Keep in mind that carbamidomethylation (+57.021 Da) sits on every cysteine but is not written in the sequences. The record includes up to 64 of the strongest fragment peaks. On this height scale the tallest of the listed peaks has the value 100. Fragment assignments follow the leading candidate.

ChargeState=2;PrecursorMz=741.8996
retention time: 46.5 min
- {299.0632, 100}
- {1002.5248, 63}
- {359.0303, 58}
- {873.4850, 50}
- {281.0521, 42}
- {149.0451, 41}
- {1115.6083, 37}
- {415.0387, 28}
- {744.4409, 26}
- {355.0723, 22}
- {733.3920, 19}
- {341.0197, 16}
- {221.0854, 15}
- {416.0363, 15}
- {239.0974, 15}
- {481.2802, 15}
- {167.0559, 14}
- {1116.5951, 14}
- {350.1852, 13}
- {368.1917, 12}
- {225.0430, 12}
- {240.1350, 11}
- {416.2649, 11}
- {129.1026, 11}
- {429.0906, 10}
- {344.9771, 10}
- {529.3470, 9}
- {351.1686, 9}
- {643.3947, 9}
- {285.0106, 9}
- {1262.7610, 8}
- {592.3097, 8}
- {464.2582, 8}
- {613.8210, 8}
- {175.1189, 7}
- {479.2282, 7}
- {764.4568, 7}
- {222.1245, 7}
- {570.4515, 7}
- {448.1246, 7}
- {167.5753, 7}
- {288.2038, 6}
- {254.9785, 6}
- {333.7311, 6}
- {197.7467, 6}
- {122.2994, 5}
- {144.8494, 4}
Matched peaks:
175.1189: y1
222.1245: b2-H2O
240.1350: b2
288.2038: y2
350.1852: b3-H2O
351.1686: b3-NH3
368.1917: b3
416.2649: y3
464.2582: b4-NH3
481.2802: b4
529.3470: y4
592.3097: b5-H2O
613.8210: y10-NH3^2+
643.3947: y5
733.3920: parent-NH3^2+
744.4409: y6
873.4850: y7
1002.5248: y8
1115.6083: y9
Interpretation: (pyro)-QKQLEETNLQLR
Est. probability: 99%
Close rivals: -
Modified residues: cyclisation to pyroglutamate on the N-terminus
Formula: C63H107N19O22
Mass error: +0.6 ppm
Intensity explained: 40%
Cleavages seen: 10 of 11
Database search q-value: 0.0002
Protein match: Progesterone-induced-blocking factor 1 (PIBF1, Q8WXW3)
Location: 135-146
Taxon: Homo sapiens
Observed mass: 1481.785 Da

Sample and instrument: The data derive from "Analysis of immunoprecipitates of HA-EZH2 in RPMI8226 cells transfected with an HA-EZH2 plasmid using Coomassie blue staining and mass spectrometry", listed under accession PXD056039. Organism: Homo sapiens. Experimental condition: strain: RPMI8226; material: myeloma cell line immunoprecipitate; genotype: transfected with HA-EZH2 plasmid; treatment: anti-HA immunoprecipitation (bait HA-EZH2); extract: anti-HA immunoprecipitate, SDS-PAGE gel band, trypsin digest. Proteolytic enzyme: trypsin. The measurements used LTQ Orbitrap as the mass spectrometer and HCD for fragmentation.